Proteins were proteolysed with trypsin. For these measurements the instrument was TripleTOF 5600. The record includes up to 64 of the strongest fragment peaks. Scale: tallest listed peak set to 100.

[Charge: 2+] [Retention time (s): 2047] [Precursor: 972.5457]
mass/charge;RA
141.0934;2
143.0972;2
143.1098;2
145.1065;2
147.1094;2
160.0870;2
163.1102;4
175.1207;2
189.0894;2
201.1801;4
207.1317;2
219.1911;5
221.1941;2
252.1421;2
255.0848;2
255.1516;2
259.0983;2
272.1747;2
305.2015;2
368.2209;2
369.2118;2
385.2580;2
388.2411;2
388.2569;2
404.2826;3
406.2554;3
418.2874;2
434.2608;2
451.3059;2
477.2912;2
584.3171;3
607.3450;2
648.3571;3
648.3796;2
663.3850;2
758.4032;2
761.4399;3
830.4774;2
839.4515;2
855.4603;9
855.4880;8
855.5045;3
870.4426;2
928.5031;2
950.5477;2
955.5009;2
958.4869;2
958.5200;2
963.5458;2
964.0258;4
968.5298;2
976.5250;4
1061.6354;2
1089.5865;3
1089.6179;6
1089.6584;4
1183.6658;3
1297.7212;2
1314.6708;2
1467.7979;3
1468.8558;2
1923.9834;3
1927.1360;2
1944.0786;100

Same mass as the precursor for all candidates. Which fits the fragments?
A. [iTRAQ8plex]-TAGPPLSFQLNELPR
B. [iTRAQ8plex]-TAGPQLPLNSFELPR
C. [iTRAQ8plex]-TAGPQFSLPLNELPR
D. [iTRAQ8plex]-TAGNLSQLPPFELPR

(D)
The b and y ion matches total 6 for A, 6 for B, 6 for C and 12 for D.

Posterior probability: 99%
Peak labels:
y1 175.1207
y2 272.1747
y3 385.2580
b1 406.2554
b2 477.2912
b4 648.3571
b5 761.4399
b6-H2O 830.4774
y7 855.4603
y8-H2O 950.5477
b7-H2O 958.5200
precursor-H2O++ 963.5458
precursor-NH3++ 964.0258
b7 976.5250
b8 1089.6179
y10 1183.6658
y13 1467.7979
precursor 1944.0786